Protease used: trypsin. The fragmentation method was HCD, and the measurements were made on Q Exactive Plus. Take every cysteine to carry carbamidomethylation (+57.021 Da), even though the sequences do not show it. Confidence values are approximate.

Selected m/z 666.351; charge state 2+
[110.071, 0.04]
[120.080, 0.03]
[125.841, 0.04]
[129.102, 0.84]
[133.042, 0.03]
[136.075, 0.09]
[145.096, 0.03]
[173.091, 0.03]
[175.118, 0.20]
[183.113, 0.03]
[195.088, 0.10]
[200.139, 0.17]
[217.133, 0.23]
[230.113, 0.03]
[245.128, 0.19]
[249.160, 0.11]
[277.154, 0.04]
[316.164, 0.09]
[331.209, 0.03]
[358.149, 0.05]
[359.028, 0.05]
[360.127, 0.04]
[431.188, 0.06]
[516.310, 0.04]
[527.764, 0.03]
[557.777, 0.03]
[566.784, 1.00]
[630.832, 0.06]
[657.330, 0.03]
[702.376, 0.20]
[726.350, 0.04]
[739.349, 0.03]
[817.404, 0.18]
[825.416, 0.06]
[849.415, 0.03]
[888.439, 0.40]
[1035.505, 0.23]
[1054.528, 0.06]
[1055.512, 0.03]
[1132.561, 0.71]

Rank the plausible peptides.
AKPFADGEELVR [0.99]

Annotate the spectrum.
y1 (175.118) | y4 (516.310) | y6 (702.376) | y7 (817.404) | y8 (888.439) | y9 (1035.505) | y10 (1132.561) | y10 2+ (566.784) | y11 2+ (630.832) | b2 (200.139) | y10-H2O 2+ (557.777) | b2-NH3 (183.113) | int. PF-CO (217.133) | int. PF (245.128) | int. PFA (316.164) | int. PFAD (431.188) | imm. F (120.080)